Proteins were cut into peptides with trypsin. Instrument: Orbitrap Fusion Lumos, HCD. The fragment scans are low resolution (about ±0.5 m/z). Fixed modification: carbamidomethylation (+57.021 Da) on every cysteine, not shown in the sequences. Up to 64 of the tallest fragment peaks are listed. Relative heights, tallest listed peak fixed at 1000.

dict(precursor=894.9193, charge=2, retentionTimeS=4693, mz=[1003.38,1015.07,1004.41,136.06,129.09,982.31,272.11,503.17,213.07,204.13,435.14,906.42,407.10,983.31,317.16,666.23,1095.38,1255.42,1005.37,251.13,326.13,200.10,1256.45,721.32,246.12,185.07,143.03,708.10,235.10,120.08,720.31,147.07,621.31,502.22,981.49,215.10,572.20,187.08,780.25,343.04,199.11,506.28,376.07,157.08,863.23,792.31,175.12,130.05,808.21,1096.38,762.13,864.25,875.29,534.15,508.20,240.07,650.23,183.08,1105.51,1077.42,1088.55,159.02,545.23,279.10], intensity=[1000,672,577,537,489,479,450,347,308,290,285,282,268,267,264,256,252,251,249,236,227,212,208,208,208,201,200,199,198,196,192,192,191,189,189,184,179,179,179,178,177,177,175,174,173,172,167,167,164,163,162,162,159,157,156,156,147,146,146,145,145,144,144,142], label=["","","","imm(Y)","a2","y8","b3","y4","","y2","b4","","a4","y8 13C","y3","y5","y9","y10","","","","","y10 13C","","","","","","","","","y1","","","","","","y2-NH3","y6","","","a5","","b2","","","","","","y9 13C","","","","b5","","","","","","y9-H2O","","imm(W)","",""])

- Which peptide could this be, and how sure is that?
    GVDYVCISDNYWLGK: firm

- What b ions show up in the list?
  b2, b3, b4 and b5.

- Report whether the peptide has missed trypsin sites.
  Zero.